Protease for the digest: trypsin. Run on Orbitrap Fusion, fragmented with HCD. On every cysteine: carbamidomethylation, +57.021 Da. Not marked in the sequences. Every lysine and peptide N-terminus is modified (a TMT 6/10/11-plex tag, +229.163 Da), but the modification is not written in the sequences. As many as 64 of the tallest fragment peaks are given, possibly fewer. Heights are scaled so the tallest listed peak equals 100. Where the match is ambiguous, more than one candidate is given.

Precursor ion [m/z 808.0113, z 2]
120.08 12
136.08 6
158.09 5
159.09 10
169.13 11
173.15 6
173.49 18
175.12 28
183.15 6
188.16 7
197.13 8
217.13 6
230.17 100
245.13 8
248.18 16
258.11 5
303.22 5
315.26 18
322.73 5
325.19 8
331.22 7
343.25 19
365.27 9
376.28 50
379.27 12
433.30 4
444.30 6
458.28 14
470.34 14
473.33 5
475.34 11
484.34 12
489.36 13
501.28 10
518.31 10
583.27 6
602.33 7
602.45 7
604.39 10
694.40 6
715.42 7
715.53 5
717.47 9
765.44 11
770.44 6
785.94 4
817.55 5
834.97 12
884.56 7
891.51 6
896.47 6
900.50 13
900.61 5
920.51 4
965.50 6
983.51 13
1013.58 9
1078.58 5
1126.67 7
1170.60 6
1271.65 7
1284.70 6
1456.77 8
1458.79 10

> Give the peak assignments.
230.17: intact tag
315.26: a1
343.25: b1
376.28: y1
458.28: b2
489.36: y2
602.33: b4
602.45: y3
715.42: b5
715.53: y4
900.50: b7
900.61: y6
1013.58: b8
1126.67: b9

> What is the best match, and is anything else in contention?
LN(deam)SGLGQLILK
Certainty: 0.99
Competing matches: none in contention